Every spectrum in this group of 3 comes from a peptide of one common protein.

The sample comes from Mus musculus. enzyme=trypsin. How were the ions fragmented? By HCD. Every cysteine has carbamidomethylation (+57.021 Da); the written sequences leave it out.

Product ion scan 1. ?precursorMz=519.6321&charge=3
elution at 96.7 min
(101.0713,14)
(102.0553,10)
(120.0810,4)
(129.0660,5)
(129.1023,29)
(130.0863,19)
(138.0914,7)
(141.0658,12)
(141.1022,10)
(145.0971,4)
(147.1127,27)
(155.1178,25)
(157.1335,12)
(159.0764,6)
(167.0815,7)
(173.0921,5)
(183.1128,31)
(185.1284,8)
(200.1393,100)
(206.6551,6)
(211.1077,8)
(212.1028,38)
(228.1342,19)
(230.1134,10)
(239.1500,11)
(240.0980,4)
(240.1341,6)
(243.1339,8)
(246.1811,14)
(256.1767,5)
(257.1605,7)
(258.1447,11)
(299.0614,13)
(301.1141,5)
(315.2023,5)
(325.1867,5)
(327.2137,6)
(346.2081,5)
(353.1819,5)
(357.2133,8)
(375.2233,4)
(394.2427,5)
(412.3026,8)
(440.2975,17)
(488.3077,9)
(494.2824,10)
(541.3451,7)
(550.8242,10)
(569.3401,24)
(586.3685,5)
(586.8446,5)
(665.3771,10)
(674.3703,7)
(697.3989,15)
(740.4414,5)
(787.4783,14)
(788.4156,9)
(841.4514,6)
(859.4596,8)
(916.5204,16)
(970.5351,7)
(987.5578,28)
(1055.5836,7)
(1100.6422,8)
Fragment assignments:
- 147.1127: y_1
- 138.0914: y_2^2
- 346.2081: y_3
- 787.4783: y_7
- 394.2427: y_7^2
- 916.5204: y_8
- 987.5578: y_9
- 494.2824: y_9^2
- 1100.6422: y_10
- 550.8242: y_10^2
- 665.3771: y_13^2
- 228.1342: b_2
- 129.1023: y_1-H2O
- 130.0863: y_1-NH3
- 258.1447: y_2-NH3
- 970.5351: y_9-NH3
- 211.1077: b_2-NH3
- 200.1393: a_2
- 257.1605: a_3
- 212.1028: internal GTA-H2O
- 230.1134: internal GTA
- 357.2133: internal TALA
- 101.0713: Q immonium
- 102.0553: E immonium
Peptide candidates:
* NLGTALAELRTAAQK, probability 99%
Probably mixed in: VRALEQANGELEVK, charge 3, m/z 519.29; its peaks: y_2 246.1811, b_2 256.1767, b_3 327.2137, y_3 375.2233, b_4 440.2975, y_4 488.3077, b_5 569.3401, y_6 674.3703, b_6 697.3989, y_7 788.4156

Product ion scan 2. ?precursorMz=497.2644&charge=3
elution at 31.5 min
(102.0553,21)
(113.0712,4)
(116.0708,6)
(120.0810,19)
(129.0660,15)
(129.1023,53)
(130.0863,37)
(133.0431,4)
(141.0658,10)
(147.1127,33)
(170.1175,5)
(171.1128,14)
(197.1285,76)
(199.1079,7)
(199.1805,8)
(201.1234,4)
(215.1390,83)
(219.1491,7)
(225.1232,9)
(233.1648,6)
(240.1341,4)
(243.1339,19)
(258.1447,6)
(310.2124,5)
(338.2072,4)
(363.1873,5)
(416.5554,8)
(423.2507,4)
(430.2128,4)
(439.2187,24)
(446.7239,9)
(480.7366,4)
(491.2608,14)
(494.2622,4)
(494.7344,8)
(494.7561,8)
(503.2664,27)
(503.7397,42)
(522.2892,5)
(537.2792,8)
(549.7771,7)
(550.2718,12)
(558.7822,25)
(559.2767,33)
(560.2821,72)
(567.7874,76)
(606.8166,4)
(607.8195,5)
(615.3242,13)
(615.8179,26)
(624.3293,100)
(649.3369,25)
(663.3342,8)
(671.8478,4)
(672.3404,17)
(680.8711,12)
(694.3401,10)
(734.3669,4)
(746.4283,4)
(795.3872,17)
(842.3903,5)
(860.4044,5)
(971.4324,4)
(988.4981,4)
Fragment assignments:
- 147.1127: y_1
- 363.1873: y_3
- 423.2507: y_7^2
- 503.2664: y_8^2
- 567.7874: y_9^2
- 624.3293: y_10^2
- 416.5554: y_10^3
- 680.8711: y_11^2
- 243.1339: b_2
- 607.8195: b_10^2
- 672.3404: b_11^2
- 129.1023: y_1-H2O
- 130.0863: y_1-NH3
- 258.1447: y_2-H2O
- 988.4981: y_8-NH3
- 494.2622: y_8-H2O^2
- 494.7561: y_8-NH3^2
- 558.7822: y_9-H2O^2
- 559.2767: y_9-NH3^2
- 615.3242: y_10-H2O^2
- 615.8179: y_10-NH3^2
- 225.1232: b_2-H2O
- 338.2072: b_3-H2O
- 663.3342: b_11-H2O^2
- 102.0553: a_1
- 215.1390: a_2
- 491.2608: precursor-H2O^3
- 133.0431: C(cam) immonium
Peptide candidates:
* ELIECARRVSEK, probability 99%

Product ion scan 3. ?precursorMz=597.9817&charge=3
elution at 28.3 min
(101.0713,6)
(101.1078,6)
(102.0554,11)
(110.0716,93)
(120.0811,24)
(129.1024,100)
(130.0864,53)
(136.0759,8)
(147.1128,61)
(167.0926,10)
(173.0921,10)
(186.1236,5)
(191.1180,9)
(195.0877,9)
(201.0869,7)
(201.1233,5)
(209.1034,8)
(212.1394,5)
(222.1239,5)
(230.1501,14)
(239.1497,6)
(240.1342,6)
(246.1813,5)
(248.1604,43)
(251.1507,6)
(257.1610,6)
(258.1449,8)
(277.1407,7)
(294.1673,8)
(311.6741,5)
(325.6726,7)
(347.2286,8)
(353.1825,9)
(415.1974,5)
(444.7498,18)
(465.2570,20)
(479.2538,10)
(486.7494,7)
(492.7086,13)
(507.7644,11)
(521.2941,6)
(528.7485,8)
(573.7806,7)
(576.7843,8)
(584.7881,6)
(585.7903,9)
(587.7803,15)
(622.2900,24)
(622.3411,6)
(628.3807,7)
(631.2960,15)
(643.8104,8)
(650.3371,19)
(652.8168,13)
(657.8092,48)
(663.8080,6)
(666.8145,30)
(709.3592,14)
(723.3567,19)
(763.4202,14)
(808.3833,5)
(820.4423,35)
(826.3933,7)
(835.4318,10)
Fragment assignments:
- 147.1128: y_1
- 248.1604: y_2
- 347.2286: y_3
- 835.4318: y_8
- 486.7494: y_9^2
- 294.1673: b_2
- 521.2941: b_4
- 650.3371: b_5
- 325.6726: b_5^2
- 763.4202: b_6
- 820.4423: b_7
- 479.2538: b_8^2
- 507.7644: b_9^2
- 587.7803: b_10^2
- 631.2960: b_11^2
- 666.8145: b_12^2
- 723.3567: b_13^2
- 129.1024: y_1-H2O
- 130.0864: y_1-NH3
- 230.1501: y_2-H2O
- 277.1407: b_2-NH3
- 622.2900: b_11-H2O^2
- 657.8092: b_12-H2O^2
- 622.3411: a_5
- 167.0926: internal GH-CO
- 195.0877: internal GH
- 201.1233: internal VT
- 101.0713: Q immonium
- 101.1078: K immonium
- 102.0554: E immonium
- 110.0716: H immonium
Peptide candidates:
* HRVQELGHGCSALVTK, probability 99%

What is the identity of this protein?
Talin-1 (Tln1, P26039).